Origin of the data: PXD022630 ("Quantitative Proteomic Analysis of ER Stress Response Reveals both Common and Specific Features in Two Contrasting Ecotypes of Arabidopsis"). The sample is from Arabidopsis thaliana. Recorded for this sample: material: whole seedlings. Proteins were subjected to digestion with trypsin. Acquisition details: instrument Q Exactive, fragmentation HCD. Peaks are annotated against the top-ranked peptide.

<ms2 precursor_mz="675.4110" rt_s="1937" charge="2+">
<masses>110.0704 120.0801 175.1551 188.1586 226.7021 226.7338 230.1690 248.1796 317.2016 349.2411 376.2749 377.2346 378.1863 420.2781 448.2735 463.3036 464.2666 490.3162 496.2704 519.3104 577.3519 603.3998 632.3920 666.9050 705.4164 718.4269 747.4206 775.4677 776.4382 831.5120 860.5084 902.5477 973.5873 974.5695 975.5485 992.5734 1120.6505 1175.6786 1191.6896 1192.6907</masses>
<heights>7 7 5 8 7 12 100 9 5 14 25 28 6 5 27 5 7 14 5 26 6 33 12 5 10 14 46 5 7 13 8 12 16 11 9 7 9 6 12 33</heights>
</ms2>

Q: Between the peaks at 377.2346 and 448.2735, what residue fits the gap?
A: The distance between the peaks is 71.0389, which fits the residue mass of alanine (A), 71.0371.

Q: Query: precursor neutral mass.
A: Computed: 1348.807 Da. Method: (m/z − 1.00728) × 2.

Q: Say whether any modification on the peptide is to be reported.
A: Yes, the following: a TMT 6/10/11-plex tag on the N-terminus and a TMT 6/10/11-plex tag on K8.

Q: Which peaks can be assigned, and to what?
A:
mz,ion
376.27,y1
490.32,y2
603.40,y3
718.43,y4
831.51,y5
902.55,y6
973.59,y7
377.23,b1
448.27,b2
519.31,b3
632.39,b4
747.42,b5
860.51,b6
349.24,a1
420.28,a2
120.08,imm. F
230.17,cleaved tag

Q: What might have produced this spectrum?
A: [TMT6plex]-FAALDLNK[TMT6plex]
Estimated confidence: 0.99

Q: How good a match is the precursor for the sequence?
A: Taking 675.4133 as the calculated m/z, the error equals -3.4 ppm.

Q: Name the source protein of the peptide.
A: (thale cress) hypothetical protein (At2g44310, A0A178VQV6), residues 29 to 36.

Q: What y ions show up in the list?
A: y1, y2, y3, y4, y5, y6 and y7.